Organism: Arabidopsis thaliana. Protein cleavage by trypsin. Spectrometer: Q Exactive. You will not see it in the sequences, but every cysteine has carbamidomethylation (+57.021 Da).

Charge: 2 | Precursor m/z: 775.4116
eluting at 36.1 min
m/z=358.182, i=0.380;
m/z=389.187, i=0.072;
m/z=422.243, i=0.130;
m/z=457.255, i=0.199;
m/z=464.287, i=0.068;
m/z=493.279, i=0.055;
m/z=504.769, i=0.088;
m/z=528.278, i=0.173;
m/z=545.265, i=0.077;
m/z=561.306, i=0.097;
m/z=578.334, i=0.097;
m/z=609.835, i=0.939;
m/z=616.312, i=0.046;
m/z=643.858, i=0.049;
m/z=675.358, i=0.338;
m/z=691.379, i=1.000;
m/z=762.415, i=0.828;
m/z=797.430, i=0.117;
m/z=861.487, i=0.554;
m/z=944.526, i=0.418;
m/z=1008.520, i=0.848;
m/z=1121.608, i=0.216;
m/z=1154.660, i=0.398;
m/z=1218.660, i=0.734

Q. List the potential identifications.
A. ISMPIM[+15.9949]VAPTAFQK [99%]

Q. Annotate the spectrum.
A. PIM[+15.9949] internal at 358.18 | y3 at 422.24 | y4 at 493.28 | y9^2 at 504.77 | y10^2 at 561.31 | y11^2 at 609.84 | y12^2 at 675.36 | y6 at 691.38 | y7 at 762.42 | y8 at 861.49 | y9-64 at 944.53 | y9 at 1008.52 | y10 at 1121.61 | y11-64 at 1154.66 | y11 at 1218.66

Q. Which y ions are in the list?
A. y3, y4, y6, y7, y8, y9, y10, y11 and y12.

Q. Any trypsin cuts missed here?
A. No missed sites.

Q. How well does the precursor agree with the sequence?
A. m/z (calc) = 775.4095; error = +2.7 ppm.

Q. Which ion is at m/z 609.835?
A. m/z 609.835 is y11^2: the last 11 residues (PIMVAPTAFQK), charge 2+.